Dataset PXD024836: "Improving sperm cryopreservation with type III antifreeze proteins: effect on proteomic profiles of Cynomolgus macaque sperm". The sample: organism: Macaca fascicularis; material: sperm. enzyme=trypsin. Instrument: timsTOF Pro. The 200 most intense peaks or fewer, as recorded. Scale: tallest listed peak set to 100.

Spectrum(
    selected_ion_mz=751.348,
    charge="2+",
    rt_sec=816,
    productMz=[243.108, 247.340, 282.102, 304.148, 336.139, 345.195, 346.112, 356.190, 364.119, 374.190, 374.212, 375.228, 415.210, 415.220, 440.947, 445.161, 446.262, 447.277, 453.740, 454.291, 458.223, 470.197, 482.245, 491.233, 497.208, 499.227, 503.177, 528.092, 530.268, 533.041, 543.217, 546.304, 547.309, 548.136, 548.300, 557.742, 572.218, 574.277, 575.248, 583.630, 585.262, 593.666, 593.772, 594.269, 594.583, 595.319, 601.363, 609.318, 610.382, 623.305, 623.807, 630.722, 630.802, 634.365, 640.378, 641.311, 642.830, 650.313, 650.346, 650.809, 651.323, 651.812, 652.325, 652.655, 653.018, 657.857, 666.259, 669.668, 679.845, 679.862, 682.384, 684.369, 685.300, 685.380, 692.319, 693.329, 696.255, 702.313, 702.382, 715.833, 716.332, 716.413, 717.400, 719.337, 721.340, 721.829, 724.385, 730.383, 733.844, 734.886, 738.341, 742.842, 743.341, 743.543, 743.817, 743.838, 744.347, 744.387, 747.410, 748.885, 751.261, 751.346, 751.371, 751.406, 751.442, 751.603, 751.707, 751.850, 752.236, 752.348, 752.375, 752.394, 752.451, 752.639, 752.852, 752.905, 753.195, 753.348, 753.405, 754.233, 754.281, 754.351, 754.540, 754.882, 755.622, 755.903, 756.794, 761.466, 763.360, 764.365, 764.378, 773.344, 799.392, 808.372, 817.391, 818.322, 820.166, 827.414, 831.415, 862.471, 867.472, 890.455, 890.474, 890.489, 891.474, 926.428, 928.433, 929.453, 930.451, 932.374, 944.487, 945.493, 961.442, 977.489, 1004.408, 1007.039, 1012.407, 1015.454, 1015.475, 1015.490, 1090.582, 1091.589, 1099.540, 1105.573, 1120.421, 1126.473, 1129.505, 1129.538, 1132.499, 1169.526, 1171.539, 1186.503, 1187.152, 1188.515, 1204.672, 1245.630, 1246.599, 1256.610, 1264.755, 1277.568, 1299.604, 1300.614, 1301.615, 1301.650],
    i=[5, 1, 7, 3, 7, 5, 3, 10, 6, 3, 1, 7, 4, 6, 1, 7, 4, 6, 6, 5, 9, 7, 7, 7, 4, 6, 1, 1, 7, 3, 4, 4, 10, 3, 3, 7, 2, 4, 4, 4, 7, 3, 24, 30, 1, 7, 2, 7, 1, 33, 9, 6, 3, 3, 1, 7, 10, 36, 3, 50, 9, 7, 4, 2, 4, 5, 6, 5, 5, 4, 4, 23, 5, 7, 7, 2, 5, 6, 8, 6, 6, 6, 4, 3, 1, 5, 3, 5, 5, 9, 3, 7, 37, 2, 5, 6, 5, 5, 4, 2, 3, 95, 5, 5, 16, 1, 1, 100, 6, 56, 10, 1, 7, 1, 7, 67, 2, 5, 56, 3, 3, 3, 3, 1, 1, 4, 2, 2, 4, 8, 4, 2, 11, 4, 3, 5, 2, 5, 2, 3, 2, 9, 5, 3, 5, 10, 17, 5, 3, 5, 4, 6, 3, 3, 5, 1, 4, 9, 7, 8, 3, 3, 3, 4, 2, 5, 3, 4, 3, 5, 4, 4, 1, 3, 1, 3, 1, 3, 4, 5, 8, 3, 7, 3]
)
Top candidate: AMLGNSEDHTALSR, probability 99%
Matched intensity: 28% | Cleavages seen: 11 of 13 | Peptide ends: one end was not made by the enzyme
Fragment ions: 375.228 = y3, 446.262 = y4, 470.197 = b5-NH3, 499.227 = y9-H2O 2+, 547.309 = y5, 574.277 = b6, 585.262 = y11-NH3 2+, 593.772 = y11 2+, 594.269 = y11 2+ isotope, 641.311 = y12-H2O 2+, 650.313 = y12 2+, 650.809 = y12 2+ isotope, 684.369 = y6, 685.300 = b7-H2O, 715.833 = y13 2+, 716.332 = y13 2+ isotope, 742.842 = precursor-NH3 2+, 751.346 = precursor 2+, 799.392 = y7, 818.322 = b8, 928.433 = y8, 1015.475 = y9, 1129.538 = y10, 1169.526 = y11-NH3, 1299.604 = y12, 1300.614 = y12 isotope